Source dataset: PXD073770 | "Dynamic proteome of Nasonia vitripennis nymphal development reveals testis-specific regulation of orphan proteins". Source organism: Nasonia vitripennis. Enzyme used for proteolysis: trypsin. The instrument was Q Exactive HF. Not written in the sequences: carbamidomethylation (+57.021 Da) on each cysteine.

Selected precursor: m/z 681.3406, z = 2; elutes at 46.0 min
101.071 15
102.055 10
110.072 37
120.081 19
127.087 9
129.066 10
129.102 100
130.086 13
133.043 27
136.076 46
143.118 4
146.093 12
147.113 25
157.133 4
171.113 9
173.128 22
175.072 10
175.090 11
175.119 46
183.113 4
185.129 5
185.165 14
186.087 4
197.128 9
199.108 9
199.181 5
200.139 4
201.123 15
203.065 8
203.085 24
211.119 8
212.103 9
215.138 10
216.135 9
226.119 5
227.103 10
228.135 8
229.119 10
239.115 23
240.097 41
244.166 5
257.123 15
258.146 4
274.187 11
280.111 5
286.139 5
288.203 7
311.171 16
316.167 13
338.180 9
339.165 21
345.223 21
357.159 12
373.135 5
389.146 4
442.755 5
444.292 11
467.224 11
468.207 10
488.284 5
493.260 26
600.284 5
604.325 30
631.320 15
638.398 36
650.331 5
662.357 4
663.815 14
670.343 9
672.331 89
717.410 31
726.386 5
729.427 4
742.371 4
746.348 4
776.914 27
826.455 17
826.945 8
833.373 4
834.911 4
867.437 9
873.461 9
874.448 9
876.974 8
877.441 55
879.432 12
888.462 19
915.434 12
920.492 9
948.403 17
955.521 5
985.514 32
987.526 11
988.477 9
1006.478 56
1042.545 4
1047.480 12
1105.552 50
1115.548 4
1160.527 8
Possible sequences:
1) QQVECLCVAVR [0.90]
Modifications: only the fixed ones; Molecular formula: C55H96N18O18S2; Calculated monoisotopic mass: 1360.6591 Da; Share of listed intensity explained: 39%; Bonds covered: 9 of 10; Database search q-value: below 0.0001; Taxon: Nasonia vitripennis; Residues the ladder does not order: none
Marked peaks: {"672.331": "precursor-H2O^2+", "1006.478": "y8", "877.441": "y7", "1105.552": "y9", "175.119": "y1", "240.097": "b2-NH3", "717.410": "y6", "604.325": "y5", "133.043": "imm. C(cam)", "239.115": "b2-H2O", "339.165": "b3-NH3", "345.223": "y3", "101.071": "a1", "257.123": "b2", "467.224": "b4-H2O", "274.187": "y2", "444.292": "y4", "468.207": "b4-NH3", "102.055": "imm. E", "338.180": "b3-H2O", "988.477": "y8-H2O", "389.146": "internal-VEC"}